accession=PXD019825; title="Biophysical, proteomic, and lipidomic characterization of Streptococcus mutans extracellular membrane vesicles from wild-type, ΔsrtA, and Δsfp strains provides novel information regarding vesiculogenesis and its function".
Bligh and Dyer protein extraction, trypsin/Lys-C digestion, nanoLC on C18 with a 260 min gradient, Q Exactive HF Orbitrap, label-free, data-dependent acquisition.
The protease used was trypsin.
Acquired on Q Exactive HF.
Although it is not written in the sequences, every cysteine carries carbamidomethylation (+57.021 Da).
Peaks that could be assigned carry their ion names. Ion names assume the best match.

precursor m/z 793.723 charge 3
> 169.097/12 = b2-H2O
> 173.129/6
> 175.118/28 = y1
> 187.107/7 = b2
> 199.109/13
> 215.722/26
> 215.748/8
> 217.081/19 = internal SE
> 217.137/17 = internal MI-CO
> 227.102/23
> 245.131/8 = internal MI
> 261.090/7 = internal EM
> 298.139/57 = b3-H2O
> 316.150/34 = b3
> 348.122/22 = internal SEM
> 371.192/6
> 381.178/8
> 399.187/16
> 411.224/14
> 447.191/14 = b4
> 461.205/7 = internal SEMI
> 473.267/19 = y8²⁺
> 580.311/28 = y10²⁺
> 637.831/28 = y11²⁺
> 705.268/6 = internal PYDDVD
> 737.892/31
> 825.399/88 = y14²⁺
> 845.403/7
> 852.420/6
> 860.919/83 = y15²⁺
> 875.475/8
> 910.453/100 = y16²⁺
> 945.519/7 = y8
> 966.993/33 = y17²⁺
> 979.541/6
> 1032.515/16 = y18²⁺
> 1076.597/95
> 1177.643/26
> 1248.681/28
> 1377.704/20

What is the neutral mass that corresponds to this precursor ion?
A neutral mass of 2378.147 Da follows from (m/z − 1.00728) × 3.

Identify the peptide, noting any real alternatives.
VSEMIVAPYDDVDALREMAVR (prob. 0.90)
Apparently also in the isolation window: IPEATPTELFASLAK [z=2] - 411.22 [b4], 979.54 [y9], 1076.60 [y10], 1177.64 [y11], 1248.68 [y12]